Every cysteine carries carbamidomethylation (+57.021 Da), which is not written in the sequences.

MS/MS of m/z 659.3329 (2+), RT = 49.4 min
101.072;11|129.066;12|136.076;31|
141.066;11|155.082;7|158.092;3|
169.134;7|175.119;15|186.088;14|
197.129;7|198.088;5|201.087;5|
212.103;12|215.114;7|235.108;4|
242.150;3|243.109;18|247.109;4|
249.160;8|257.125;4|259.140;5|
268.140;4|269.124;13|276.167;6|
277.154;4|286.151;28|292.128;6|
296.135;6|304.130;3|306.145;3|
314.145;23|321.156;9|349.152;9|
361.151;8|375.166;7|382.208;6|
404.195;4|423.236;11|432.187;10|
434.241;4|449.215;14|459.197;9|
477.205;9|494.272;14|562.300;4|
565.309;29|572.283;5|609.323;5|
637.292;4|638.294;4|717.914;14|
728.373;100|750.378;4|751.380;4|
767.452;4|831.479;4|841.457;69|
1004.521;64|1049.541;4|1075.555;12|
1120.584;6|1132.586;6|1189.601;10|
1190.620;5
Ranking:
1. GAGGAYIYAAFTR | 99%
Molecular formula: C61H88N16O17
Mass error: -0.1 ppm
Backbone bonds with an ion: 11 of 12
Order not shown by the fragments: G1-A2
Matched peaks:
m/z 101.072: a2
m/z 129.066: b2
m/z 136.076: Y immonium
m/z 158.092: a3
m/z 175.119: y1
m/z 186.088: b3
m/z 215.114: a4
m/z 235.108: int. AY
m/z 243.109: b4
m/z 249.160: int. YI-CO
m/z 257.125: int. AGGA
m/z 259.140: y2-NH3
m/z 276.167: y2
m/z 277.154: int. YI
m/z 286.151: a5
m/z 292.128: int. GAY
m/z 296.135: b5-H2O
m/z 306.145: int. YAA
m/z 314.145: b5
m/z 349.152: int. GGAY
m/z 423.236: y3
m/z 449.215: a6
m/z 459.197: b6-H2O
m/z 477.205: b6
m/z 494.272: y4
m/z 565.309: y5
m/z 572.283: b7-H2O
m/z 728.373: y6
m/z 841.457: y7
m/z 1004.521: y8
m/z 1075.555: y9
m/z 1132.586: y10
m/z 1189.601: y11

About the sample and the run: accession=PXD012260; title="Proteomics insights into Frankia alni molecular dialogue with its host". Taxon: Frankia alni ACN14a. Sample details: strain: ACN14a. The protease used was trypsin. For these measurements the instrument was Q Exactive.